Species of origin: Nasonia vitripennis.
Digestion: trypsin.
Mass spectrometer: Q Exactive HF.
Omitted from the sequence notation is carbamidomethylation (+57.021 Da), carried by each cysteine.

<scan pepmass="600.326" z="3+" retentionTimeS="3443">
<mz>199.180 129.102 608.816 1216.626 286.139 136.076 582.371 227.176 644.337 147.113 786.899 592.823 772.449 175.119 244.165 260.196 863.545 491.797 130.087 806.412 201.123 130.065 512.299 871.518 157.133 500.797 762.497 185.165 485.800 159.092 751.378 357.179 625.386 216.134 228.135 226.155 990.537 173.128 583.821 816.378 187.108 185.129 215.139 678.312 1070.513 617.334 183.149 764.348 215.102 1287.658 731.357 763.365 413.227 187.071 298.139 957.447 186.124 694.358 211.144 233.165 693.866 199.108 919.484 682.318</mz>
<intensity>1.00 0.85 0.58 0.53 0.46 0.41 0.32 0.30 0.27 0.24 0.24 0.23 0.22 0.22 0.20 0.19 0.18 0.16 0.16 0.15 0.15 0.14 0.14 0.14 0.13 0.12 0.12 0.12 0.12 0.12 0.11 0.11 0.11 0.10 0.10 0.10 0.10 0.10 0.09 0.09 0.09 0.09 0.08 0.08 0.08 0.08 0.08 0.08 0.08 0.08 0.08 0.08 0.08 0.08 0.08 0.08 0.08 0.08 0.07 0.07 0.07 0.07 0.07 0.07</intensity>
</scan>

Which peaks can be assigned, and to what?
147.113 y1 +K, 260.196 y2 +L, 678.312 y5 +ECE, 806.412 y6 +K, 919.484 y7 +I, 990.537 y8 +A, 1216.626 y10 +PE, 608.816 y10(2+), 1287.658 y11 +A, 644.337 y11(2+), 693.866 y12(2+) +V, 751.378 y13(2+) +D, 786.899 y14(2+) +A, 227.176 b2 +LI, 512.299 b5 +ADV, 129.102 y1-H2O, 130.087 y1-NH3, 617.334 b12-NH3(2+), 199.180 a2, 286.139 int(ADV), 298.139 int(APE), 357.179 int(ADVA)

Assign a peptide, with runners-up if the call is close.
LIADVAPEAIKECELK
Estimated probability: 99%

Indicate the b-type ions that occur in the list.
b2 and b5.

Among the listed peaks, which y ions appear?
y1, y2, y5, y6, y7, y8, y10, y11, y12, y13 and y14.

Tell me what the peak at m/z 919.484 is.
The peak at m/z 919.484 comes from y7, that is, the last 7 residues (IKECELK), charge 1+.

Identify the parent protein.
Flap endonuclease 1 (100114897, A0A7M7G5D1), residues 9 to 24.